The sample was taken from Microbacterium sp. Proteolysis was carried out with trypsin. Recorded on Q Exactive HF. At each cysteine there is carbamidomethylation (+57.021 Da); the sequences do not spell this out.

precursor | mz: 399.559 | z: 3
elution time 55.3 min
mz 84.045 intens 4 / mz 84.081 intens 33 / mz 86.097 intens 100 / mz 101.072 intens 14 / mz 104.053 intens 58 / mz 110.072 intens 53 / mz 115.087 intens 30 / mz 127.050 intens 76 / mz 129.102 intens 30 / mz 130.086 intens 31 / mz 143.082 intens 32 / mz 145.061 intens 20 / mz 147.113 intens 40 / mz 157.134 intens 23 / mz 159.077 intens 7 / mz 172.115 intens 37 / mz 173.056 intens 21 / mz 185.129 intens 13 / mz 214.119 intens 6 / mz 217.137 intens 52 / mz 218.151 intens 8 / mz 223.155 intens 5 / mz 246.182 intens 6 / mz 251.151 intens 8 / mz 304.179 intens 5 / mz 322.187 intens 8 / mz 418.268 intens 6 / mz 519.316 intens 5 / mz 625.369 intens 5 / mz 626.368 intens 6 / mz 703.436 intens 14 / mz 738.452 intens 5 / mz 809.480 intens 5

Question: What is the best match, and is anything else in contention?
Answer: GDALHALTSLAK
Confidence in the match: 99%

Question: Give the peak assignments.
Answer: 84.081 -> imm. K-17, 86.097 -> imm. L/I, 110.072 -> imm. H, 129.102 -> y1-18, 130.086 -> y1-17, 145.061 -> a2, 147.113 -> y1, 173.056 -> b2, 218.151 -> y2, 322.187 -> internal ALH, 418.268 -> y4, 519.316 -> y5, 703.436 -> y7

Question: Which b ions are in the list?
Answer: b2.